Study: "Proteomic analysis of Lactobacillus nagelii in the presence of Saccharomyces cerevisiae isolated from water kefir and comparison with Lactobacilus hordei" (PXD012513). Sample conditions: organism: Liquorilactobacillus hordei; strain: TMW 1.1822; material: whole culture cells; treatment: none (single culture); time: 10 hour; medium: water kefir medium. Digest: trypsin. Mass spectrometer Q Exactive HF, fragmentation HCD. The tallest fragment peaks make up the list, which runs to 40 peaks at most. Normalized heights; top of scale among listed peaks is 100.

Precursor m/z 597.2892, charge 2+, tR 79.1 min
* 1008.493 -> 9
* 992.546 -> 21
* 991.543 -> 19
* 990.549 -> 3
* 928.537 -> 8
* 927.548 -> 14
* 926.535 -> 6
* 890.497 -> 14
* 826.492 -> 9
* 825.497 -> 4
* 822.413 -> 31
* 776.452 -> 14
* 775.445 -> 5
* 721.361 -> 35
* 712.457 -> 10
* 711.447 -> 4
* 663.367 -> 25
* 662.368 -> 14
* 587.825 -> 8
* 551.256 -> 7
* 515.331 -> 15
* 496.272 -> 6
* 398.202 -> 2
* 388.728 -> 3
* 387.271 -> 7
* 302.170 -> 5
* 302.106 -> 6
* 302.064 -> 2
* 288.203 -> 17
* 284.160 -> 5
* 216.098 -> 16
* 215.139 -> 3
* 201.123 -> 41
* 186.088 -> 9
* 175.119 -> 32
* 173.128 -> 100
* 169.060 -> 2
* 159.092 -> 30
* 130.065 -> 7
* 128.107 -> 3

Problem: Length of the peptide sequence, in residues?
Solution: Number of residues: 10.

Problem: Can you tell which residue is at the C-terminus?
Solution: Arginine, R.

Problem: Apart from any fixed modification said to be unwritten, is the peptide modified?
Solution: The answer is no.

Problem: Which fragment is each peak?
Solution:
| m/z | ion |
|---|---|
| 159.09 | W immonium |
| 169.06 | b2-NH3 |
| 175.12 | y1 |
| 186.09 | b2 |
| 551.26 | y4 |
| 721.36 | y6 |
| 822.41 | y7 |
| 1008.49 | y8 |

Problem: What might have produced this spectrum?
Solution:
- ANWTGLNFDR - 99%

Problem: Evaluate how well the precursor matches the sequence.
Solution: Calculated m/z: 597.2885; error: +1.1 ppm.

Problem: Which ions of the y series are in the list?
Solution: y1, y4, y6, y7 and y8.

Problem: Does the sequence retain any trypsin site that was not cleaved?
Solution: No site was missed.